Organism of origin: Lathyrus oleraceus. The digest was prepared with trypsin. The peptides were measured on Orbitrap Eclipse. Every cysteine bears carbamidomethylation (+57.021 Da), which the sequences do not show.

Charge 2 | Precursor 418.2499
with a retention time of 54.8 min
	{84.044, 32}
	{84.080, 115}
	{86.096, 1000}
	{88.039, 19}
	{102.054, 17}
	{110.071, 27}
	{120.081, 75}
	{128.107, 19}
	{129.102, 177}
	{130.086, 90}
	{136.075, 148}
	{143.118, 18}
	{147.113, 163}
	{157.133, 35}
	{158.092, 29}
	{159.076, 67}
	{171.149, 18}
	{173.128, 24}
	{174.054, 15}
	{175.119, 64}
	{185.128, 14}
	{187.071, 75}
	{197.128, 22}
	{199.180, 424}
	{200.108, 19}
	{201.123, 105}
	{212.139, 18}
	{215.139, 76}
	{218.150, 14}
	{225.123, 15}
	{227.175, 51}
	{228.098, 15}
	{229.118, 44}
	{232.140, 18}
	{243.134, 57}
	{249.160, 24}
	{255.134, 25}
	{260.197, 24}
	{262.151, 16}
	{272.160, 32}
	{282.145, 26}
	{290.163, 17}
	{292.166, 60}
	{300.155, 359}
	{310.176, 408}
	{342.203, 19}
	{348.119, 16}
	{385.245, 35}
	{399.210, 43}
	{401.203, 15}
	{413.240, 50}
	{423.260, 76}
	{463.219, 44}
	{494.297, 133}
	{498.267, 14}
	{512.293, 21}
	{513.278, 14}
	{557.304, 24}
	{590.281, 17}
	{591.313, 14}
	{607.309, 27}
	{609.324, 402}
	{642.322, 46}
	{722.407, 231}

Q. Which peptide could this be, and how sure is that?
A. LLDALYK
Reliability: confident, 99%

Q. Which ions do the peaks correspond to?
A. 84.080 imm(K-NH3); 86.096 imm(L/I); 88.039 imm(D); 129.102 y1-H2O; 130.086 y1-NH3; 136.075 imm(Y); 147.113 y1; 157.133 internal-AL-CO; 159.076 internal-DA-CO; 185.128 internal-AL; 187.071 internal-DA; 199.180 a2; 201.123 internal-LD-CO; 227.175 b2; 229.118 internal-LD; 292.166 y2-H2O; 300.155 internal-LDA; 310.176 y2; 342.203 b3; 385.245 a4; 413.240 b4; 423.260 y3; 463.219 internal-DALY; 494.297 y4; 591.313 y5-H2O; 609.324 y5; 722.407 y6